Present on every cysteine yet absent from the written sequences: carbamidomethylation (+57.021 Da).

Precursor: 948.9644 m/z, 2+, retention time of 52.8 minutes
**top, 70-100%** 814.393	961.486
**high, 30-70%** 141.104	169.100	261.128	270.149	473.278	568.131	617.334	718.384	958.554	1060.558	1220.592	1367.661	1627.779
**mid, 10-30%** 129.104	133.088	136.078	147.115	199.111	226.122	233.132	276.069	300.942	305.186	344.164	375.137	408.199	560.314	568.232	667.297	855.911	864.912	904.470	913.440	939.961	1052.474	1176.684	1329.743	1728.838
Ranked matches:
  APTPYFCVGWTGSPAGTK 99%
Modified residues: only the fixed ones
Monoisotopic mass: 1895.8876 Da
Explained intensity: 81%
Cleavages seen: 14 of 17
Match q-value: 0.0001
Residues the ladder does not order: P4-Y5, P14-A15, G16-T17
Explained peaks:
129.10,y1-H2O
136.08,imm. Y
141.10,a2
147.12,y1
169.10,b2
199.11,int PT
226.12,int PAG
233.13,int PY-CO
261.13,int PY
270.15,b3
305.19,y3
408.20,int PYF
473.28,y5
560.31,y6
568.23,int PYFC
617.33,y7
667.30,int PYFCV
718.38,y8
814.39,y15^2
855.91,y16-H2O^2
864.91,y16^2
904.47,y9
913.44,y17^2
939.96,prec-H2O^2
961.49,y10
1060.56,y11
1220.59,y12
1367.66,y13
1627.78,y15
1728.84,y16

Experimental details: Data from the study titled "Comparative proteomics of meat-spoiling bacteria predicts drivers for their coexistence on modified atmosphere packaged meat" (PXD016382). The sample: material: bacterial cells; medium: meat simulation medium; time: exponential growth phase. The proteins were cleaved with trypsin. Precursors were fragmented using HCD; instrument: Q Exactive HF-X.